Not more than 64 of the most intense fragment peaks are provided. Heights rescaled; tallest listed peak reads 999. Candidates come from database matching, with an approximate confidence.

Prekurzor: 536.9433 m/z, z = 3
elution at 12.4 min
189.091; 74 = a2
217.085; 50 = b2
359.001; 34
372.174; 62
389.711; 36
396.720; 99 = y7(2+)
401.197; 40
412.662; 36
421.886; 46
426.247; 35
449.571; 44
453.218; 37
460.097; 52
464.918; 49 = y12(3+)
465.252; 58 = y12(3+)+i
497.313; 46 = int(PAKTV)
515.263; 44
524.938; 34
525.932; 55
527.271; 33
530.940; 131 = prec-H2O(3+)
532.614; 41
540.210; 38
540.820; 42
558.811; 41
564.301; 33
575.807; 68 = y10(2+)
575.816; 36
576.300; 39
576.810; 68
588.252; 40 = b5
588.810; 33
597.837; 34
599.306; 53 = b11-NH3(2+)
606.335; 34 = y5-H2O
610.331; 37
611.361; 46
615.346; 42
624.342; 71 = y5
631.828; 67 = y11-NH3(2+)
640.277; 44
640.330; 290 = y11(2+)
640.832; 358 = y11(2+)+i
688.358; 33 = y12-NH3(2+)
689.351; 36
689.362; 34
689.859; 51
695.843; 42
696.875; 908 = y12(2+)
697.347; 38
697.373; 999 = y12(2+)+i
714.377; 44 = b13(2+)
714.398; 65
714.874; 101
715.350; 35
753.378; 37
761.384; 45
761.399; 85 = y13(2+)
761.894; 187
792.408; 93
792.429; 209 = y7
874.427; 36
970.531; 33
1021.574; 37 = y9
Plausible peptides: {"SEIEETKPAKTVNY": 0.99}
PTMs: none | Calculated monoisotopic mass: 1607.8043 Da | Precursor mass error: +2.4 ppm | Cleavages seen: 8 of 13 | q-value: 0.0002 | Protein match: NADH dehydrogenase [ubiquinone] 1 alpha subcomplex subunit 9, mitochondrial (Ndufa9, Q9DC69) | Protein positions: 364-377 | Species: Mus musculus

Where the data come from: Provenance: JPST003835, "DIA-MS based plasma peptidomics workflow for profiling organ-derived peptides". organism=Mus musculus. Conditions of this sample: material: liver; extract: endogenous peptide extract. The experiment did not involve protease digestion of the sample. MS instrument: timsTOF HT.